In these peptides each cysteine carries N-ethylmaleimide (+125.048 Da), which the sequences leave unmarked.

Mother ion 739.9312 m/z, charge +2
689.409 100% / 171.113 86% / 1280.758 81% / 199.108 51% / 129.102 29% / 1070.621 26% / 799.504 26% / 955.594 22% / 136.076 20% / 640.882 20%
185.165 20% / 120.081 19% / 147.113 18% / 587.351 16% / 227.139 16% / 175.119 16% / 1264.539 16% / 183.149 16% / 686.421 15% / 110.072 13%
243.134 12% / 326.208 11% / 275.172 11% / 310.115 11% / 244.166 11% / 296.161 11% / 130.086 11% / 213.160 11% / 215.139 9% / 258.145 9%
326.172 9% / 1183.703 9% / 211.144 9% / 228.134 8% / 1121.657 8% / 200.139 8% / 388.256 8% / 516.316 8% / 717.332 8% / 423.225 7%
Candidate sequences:
#1 TPPIDGVIVAQIQK	99%
PTMs: none; Error: -1.7 ppm; Cleavages seen: 12 of 13; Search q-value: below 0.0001; Protein match: Ectopic P granules protein 5 homolog (Epg5, Q9VE34); Residues: 1389-1402; Residues the ladder does not order: G6-V7
Peak assignments: 147.113 (y(1)), 275.172 (y(2)), 388.256 (y(3)), 516.316 (y(4)), 587.351 (y(5)), 686.421 (y(6)), 799.504 (y(7)), 955.594 (y(9)), 1070.621 (y(10)), 1183.703 (y(11)), 1280.758 (y(12)), 640.882 (y(12)^2), 689.409 (y(13)^2), 199.108 (b(2)), 296.161 (b(3)), 129.102 (y(1)-H2O), 130.086 (y(1)-NH3), 258.145 (y(2)-NH3), 171.113 (a(2)), 183.149 (internal PI-CO), 185.165 (internal VI-CO), 211.144 (internal PI), 213.160 (internal VI), 326.172 (internal PID), 423.225 (internal PPID)

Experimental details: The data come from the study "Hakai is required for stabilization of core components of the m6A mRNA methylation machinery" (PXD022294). The sample was taken from Drosophila melanogaster. Sample conditions: strain: S2R+; material: cells; genotype: control knockdown (lacZ dsRNA). Proteolysis: trypsin. Measured on Q Exactive Plus (HCD).